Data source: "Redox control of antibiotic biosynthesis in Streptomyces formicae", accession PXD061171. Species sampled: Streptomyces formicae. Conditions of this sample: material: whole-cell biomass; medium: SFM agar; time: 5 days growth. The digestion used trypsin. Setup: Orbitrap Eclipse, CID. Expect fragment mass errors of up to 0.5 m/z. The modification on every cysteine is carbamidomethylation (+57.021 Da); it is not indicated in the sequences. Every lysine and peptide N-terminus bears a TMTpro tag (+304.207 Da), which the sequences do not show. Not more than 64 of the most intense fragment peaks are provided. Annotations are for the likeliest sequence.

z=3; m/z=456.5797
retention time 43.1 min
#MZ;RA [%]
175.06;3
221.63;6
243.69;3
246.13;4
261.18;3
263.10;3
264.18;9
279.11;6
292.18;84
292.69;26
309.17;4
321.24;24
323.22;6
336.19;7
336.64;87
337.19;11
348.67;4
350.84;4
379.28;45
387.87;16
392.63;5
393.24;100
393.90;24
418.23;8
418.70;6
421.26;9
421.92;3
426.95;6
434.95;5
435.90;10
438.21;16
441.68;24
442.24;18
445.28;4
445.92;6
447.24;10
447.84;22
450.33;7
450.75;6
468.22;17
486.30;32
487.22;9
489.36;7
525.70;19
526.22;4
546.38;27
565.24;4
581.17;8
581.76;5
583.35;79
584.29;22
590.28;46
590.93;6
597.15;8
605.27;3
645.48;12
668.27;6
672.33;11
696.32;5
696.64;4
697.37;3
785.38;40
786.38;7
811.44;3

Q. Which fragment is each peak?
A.
- 175.06: y1 +R
- 486.30: y4 +PVD
- 243.69: y4^2+
- 583.35: y5 +P
- 292.18: y5^2+
- 696.32: y6 +L
- 348.67: y6^2+
- 811.44: y7 +D
- 442.24: b1 +H
- 221.63: b1^2+
- 279.11: b2^2+ +D
- 672.33: b3 +D
- 336.64: b3^2+
- 785.38: b4 +L
- 393.24: b4^2+
- 441.68: b5^2+ +P
- 468.22: y4-18
- 487.22: y4 13C
- 584.29: y5 13C
- 786.38: b4 13C

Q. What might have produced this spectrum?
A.
#1 HDDLPPVDR, 99%